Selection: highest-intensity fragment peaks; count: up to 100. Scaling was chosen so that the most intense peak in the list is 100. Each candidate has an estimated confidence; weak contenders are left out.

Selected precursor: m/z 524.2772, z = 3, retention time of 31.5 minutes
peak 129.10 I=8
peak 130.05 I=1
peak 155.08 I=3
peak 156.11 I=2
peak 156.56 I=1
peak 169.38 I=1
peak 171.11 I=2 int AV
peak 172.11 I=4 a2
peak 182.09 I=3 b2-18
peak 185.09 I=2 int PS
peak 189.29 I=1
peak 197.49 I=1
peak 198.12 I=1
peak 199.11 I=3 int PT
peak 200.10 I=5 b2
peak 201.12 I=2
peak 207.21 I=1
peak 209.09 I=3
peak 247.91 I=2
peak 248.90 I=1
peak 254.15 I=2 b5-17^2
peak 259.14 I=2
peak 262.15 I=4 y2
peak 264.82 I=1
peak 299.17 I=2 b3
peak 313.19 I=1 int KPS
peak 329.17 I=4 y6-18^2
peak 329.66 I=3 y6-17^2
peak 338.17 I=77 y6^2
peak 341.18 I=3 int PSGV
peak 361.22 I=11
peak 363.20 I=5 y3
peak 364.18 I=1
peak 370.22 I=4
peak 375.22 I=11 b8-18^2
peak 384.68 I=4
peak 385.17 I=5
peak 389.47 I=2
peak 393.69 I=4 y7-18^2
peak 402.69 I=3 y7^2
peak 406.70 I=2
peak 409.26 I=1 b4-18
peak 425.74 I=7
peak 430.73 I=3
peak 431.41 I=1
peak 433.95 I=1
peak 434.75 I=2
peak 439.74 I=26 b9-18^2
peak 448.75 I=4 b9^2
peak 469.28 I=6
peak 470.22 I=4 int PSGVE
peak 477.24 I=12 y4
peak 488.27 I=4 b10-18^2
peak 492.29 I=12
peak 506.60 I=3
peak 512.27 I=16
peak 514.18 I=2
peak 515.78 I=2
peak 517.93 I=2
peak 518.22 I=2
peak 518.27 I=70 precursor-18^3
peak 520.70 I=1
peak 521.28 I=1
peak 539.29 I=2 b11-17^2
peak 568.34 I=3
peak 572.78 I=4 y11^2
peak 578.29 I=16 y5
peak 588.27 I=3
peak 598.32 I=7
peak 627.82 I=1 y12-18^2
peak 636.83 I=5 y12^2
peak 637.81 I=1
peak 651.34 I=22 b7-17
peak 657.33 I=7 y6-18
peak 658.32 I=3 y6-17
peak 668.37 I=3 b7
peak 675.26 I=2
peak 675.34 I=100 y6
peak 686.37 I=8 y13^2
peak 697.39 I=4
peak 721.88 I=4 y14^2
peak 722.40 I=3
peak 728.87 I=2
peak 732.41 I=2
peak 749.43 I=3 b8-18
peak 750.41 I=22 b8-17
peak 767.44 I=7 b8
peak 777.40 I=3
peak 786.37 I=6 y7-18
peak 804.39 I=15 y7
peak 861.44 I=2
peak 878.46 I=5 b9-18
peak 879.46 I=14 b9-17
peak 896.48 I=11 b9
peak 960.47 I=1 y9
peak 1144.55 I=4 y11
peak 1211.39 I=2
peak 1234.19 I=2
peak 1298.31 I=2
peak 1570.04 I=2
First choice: QAVKPSGVEPTNTSR
Confidence: high, 99%
Lower-ranked matches: none close
Molecular formula: C65H111N21O24; Error: -0.8 ppm; Bonds covered: 12 of 14; Observed mass: 1569.810 Da; Order taken from the database: P5-S6, S14-R15

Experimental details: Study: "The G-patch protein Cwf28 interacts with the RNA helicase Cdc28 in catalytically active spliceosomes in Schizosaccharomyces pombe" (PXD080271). Organism of origin: Schizosaccharomyces pombe. Enzyme: trypsin. The instrument in this experiment was LTQ Orbitrap Elite; ions were fragmented by HCD.